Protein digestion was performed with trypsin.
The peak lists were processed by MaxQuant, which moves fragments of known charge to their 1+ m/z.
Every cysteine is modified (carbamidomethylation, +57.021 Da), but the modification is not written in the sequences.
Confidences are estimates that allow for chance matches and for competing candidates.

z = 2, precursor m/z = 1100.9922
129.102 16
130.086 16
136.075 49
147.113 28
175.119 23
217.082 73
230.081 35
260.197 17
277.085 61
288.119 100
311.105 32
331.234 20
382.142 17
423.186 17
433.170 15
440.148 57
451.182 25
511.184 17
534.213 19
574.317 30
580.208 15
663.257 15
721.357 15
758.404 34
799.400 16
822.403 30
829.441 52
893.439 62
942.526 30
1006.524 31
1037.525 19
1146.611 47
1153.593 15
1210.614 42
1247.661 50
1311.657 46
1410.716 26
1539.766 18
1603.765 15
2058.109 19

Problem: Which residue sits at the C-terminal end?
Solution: Lysine (K).

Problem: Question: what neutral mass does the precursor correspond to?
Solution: With 1.00728 as the proton mass, (m/z − 1.00728) × 2 = 2199.970 Da.

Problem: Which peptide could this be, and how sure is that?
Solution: SEAYM(ox)EYTGFIATM(ox)NEAIK (prob. 99%)

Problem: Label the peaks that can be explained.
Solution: 147.11 (y1), 260.20 (y2), 331.23 (y3), 574.32 (y5), 721.36 (y6), 822.40 (y7), 893.44 (y8), 1006.52 (y9), 1153.59 (y10), 1210.61 (y11), 1311.66 (y12), 1603.77 (y14), 217.08 (b2), 288.12 (b3), 451.18 (b4), 129.10 (y1-H2O), 130.09 (y1-NH3), 758.40 (y7-CH4SO), 829.44 (y8-CH4SO), 942.53 (y9-CH4SO), 1146.61 (y11-CH4SO), 1247.66 (y12-CH4SO), 1410.72 (y13-CH4SO), 1539.77 (y14-CH4SO), 433.17 (b4-H2O), 580.21 (b5-H2O), 423.19 (a4), 277.09 (M(ox)E internal), 311.11 (YM(ox) internal), 382.14 (AYM(ox) internal), 440.15 (YM(ox)E internal), 511.18 (EAYM(ox) internal), 136.08 (imm. Y)